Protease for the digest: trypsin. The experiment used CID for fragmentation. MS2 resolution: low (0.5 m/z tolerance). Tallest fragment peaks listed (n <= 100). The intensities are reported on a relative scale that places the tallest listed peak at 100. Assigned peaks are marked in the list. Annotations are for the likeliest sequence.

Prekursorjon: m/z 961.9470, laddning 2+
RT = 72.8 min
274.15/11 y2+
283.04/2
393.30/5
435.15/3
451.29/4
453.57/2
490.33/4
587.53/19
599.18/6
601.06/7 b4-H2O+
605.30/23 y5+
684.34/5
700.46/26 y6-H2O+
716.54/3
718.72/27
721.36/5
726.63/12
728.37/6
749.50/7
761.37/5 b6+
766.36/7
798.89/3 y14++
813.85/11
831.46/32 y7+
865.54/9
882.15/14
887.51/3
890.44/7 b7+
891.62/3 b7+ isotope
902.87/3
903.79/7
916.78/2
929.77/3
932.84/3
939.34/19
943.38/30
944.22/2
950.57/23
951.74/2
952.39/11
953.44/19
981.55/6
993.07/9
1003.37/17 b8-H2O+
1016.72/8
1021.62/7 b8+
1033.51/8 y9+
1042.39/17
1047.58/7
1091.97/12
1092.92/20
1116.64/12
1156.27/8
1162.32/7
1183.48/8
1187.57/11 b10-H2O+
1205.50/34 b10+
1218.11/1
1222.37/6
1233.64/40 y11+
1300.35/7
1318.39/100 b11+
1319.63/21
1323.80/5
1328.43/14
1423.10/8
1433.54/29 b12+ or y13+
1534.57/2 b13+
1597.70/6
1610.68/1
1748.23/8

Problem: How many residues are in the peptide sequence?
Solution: 16 amino acid residues.

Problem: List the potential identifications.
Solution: YYYEAAEMALIDTDVR (99%)